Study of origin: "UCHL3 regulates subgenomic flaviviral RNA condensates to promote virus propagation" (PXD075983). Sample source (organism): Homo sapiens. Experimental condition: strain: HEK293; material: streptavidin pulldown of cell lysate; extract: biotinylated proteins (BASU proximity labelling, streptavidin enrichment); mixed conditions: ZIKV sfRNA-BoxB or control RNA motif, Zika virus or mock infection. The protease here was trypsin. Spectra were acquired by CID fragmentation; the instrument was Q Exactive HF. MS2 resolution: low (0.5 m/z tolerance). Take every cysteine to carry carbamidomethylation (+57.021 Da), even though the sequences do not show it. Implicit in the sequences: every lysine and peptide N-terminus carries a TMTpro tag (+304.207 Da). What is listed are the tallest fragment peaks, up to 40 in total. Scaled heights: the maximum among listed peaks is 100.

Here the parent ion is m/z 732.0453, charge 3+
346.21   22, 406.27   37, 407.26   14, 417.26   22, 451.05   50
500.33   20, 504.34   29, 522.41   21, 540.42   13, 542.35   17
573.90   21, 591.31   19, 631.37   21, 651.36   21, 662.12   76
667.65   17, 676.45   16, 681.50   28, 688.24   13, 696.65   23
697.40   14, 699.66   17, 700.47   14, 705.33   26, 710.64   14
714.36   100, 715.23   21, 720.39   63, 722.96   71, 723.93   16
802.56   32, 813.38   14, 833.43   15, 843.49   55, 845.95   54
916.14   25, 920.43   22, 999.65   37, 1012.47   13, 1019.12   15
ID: TPQVIGVM[Oxidation]QSQNSSAGNR
Probability: 0.99
Calculated mass: 2193.1133 Da; Mass error: +0.4 ppm; Backbone bonds with an ion: 11 of 17; Observed mass: 2193.114 Da
Annotation:
y3+	346.21
b1+	406.27
b1+ isotope	407.26
y4+	417.26
y5+	504.34
y6+	591.31
b3+	631.37
y13++	676.45
b10++	681.50
y7+	705.33
b12++	802.56
y8+	833.43
b5+	843.49
b13++	845.95
b15-H2O++	916.14
y9+	920.43
b7+	999.65